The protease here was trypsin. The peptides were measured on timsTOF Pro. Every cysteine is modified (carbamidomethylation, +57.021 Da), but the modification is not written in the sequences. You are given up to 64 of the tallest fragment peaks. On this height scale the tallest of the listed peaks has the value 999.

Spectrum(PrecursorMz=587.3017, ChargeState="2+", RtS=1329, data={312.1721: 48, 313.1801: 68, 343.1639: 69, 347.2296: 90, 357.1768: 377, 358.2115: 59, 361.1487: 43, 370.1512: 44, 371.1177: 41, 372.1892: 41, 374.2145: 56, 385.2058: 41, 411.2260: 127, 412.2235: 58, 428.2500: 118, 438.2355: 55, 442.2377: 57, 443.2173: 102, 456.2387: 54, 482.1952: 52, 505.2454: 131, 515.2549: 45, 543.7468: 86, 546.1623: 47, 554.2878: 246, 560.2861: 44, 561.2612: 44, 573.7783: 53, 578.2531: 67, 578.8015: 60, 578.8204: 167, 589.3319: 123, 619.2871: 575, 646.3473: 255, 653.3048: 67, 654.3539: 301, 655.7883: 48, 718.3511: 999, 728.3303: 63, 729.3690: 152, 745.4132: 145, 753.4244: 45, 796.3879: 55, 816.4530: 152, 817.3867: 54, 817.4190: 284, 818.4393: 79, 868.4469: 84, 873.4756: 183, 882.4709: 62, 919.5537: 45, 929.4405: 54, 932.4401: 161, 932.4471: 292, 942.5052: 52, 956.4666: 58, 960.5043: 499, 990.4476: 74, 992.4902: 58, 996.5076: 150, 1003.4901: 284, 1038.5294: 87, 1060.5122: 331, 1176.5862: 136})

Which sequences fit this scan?
LGADVVNM[Oxidation]NPK
Match confidence: firm, 99%

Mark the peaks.
358.21 (y3); 505.25 (y4); 619.29 (y5); 718.35 (y6); 817.42 (y7); 932.45 (y8); 1003.49 (y9); 1060.51 (y10); 357.18 (b4); 456.24 (b5); 654.35 (y6-CH4SO); 753.42 (y7-CH4SO); 868.45 (y8-CH4SO); 996.51 (y10-CH4SO); 438.24 (b5-H2O); 428.25 (a5); 343.16 (int. GADV); 385.21 (int. ADVV)

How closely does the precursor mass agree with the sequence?
+2.5 ppm, based on a calculated m/z of 587.3003.

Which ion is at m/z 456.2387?
m/z 456.2387 is identified as b5, representing the first 5 residues (LGADV), charge 1+.

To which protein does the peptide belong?
Aspartate carbamoyltransferase catalytic subunit (pyrB, Q9A5K4), residues 90 to 100.

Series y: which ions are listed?
y3, y4, y5, y6, y7, y8, y9 and y10.